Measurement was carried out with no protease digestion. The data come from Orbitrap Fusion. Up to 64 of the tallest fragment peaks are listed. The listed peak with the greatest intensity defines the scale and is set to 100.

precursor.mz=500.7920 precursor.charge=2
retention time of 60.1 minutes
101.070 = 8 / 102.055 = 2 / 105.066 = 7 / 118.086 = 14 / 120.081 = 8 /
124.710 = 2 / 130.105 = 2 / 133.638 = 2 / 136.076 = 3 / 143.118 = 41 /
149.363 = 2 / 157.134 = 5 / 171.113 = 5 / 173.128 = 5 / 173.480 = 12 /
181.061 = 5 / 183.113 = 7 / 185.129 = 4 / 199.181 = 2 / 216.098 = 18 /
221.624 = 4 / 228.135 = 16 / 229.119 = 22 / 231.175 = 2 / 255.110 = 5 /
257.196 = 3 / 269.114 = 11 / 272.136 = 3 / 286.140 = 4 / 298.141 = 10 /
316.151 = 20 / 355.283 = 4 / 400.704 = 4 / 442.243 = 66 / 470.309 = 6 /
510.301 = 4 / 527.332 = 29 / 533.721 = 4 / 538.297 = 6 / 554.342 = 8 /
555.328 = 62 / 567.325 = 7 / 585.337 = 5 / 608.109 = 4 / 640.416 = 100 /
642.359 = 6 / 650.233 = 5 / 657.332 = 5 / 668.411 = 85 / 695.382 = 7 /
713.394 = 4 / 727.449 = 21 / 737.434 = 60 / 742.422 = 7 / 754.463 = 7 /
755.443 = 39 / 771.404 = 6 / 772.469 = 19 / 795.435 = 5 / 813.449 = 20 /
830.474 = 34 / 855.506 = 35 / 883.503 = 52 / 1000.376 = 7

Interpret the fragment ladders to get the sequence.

Charge 2+ and m/z 500.7920 put the neutral mass of the precursor at 999.569 Da.

b series (read from the N-terminus; start 1.007, a proton):
b2 171.113: +170.106 = a gap, perhaps A + V, or G + L/I
b3 286.140: +115.027 = D
b4 442.243: +156.103 = R
b5 555.328: +113.085 = L/I
b6 668.411: +113.083 = L/I
b7 755.443: +87.032 = S
b8 883.503: +128.060 = Q
How far from the last b ion to MH+ minus water? 99.06 = V

Partial sequence: <170.106>DRLLSQV. Any L could be I.

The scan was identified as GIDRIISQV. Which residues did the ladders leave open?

170.106: GI, 170.106 by calculation
Whole peptide: calculated 999.571 Da, measured 999.569.

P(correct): 99%
Peak labels: {"immonium Q": 101.070, "y(1)": 118.086, "a(2)": 143.118, "b(2)": 171.113, "internal-SQ": 216.098, "b(4)++": 221.624, "y(2)-H2O": 228.135, "y(2)-NH3": 229.119, "internal-DR": 272.136, "b(3)": 286.140, "y(3)-NH3": 316.151, "b(4)": 442.243, "internal-RIIS": 470.309, "a(5)": 527.332, "b(5)-NH3": 538.297, "b(5)": 555.328, "a(6)": 640.416, "b(6)": 668.411, "a(7)": 727.449, "b(7)-H2O": 737.434, "b(7)": 755.443, "y(7)-NH3": 813.449, "y(7)": 830.474, "a(8)": 855.506, "b(8)": 883.503}